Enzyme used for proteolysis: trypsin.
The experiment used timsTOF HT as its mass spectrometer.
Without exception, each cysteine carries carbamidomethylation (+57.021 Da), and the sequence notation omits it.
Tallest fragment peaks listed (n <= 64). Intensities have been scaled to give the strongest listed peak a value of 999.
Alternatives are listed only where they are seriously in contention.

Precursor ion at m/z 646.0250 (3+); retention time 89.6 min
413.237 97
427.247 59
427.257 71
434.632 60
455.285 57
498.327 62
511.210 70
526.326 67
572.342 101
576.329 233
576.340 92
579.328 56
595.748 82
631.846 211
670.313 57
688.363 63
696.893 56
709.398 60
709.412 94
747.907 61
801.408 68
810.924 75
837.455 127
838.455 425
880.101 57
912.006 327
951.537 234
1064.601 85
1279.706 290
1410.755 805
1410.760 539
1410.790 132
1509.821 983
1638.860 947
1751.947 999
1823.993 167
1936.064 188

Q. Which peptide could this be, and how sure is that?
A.
1. LALEVMQSIIEHGQVIR [90%]

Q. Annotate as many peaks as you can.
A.
m/z 572.342: y5
m/z 709.412: y6
m/z 838.455: y7
m/z 951.537: y8
m/z 576.329: y10^2
m/z 1279.706: y11
m/z 1410.755: y12
m/z 1509.821: y13
m/z 1638.860: y14
m/z 1751.947: y15
m/z 912.006: y16^2
m/z 427.257: b4
m/z 526.326: b5
m/z 631.846: y11-NH3^2
m/z 810.924: y14-H2O^2
m/z 498.327: a5
m/z 1936.064: precursor
m/z 413.237: ALEV internal